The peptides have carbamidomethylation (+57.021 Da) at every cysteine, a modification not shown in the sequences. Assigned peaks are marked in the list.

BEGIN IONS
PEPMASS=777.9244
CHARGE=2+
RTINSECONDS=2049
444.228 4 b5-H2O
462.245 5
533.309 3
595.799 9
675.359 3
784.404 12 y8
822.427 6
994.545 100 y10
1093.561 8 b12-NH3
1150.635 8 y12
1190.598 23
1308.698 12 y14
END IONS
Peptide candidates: {"FVSAGVPLPNAGNVGR": 0.90}
Modified residues: none
Chemical formula: C69H111N21O20
Calculated monoisotopic mass: 1553.8314 Da
Share of listed intensity explained: 75%
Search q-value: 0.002
From protein: Chlorophyll a-b binding protein 6, chloroplastic (LHCA1, Q01667)
Measured neutral mass: 1553.834 Da

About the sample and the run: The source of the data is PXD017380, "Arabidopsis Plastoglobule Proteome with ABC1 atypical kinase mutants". The sample analysed here came from Arabidopsis thaliana. Experimental condition: strain: Col-0; time: 2.5 weeks growth; medium: soil, 16 hour photoperiod. The peptides result from digestion with trypsin. The measurements were made on Q Exactive.